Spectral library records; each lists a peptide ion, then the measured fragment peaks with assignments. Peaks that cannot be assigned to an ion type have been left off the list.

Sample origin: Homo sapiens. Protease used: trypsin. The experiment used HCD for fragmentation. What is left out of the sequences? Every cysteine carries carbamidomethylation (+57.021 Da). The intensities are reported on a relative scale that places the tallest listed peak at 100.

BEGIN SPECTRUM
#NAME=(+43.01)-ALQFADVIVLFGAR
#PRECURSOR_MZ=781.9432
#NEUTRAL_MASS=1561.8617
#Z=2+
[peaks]
	120.081,"3" "immonium F"
	175.119,"12" "y1"
	200.140,"5" "a2"
	228.135,"47" "b2"
	242.151,"39" "internal LQ"
	246.156,"4" "y2"
	248.140,"4" "internal QF-CO"
	276.135,"3" "internal QF"
	303.180,"25" "y3"
	356.195,"37" "b3"
	389.218,"4" "internal LQF"
	433.220,"3" "y4-NH3"
	450.248,"28" "y4"
	460.260,"3" "internal LQFA"
	503.262,"28" "b4"
	546.299,"3" "y5-NH3"
	563.332,"33" "y5"
	574.302,"10" "b5"
	645.368,"3" "y6-NH3"
	659.374,"15" "y12-H2O++"
	662.400,"39" "y6"
	689.328,"12" "b6"
	775.483,"56" "y7"
	788.400,"14" "b7"
	874.555,"29" "y8"
	901.478,"4" "b8"
	989.584,"65" "y9"
	1060.620,"94" "y10"
	1207.688,"100" "y11"
	1335.745,"14" "y12"
END SPECTRUM
Confidence in the match: confident, 99%

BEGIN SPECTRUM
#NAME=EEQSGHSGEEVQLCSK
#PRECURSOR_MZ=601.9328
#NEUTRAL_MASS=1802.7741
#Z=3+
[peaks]
	101.071,"50" "immonium Q"
	102.055,"46" "a1"
	110.072,"25" "immonium H"
	129.102,"32" "y1-H2O"
	130.086,"18" "y1-NH3"
	147.113,"37" "y1"
	231.098,"43" "a2"
	234.145,"37" "y2"
	241.083,"70" "b2-H2O"
	258.109,"15" "internal EQ"
	259.092,"25" "b2"
	309.157,"23" "y5-H2O++"
	369.143,"36" "b3-H2O"
	394.177,"62" "y3"
	507.261,"89" "y4"
	617.306,"20" "y5-H2O"
	618.293,"71" "y5-NH3"
	635.319,"100" "y5"
	637.298,"19" "y11++"
	665.810,"10" "y12++"
	700.313,"20" "y13-H2O++"
	700.814,"27" "y13-NH3++"
	709.327,"42" "y13++"
	709.828,"45" "y13++ isotope"
	734.387,"46" "y6"
	764.345,"20" "y14-H2O++"
	764.839,"52" "y14-NH3++"
	773.349,"21" "y14++"
	795.290,"16" "b8-NH3"
	863.429,"19" "y7"
	923.351,"36" "b9-H2O"
	1052.393,"86" "b10-H2O"
END SPECTRUM
Confidence in the match: confident, 99%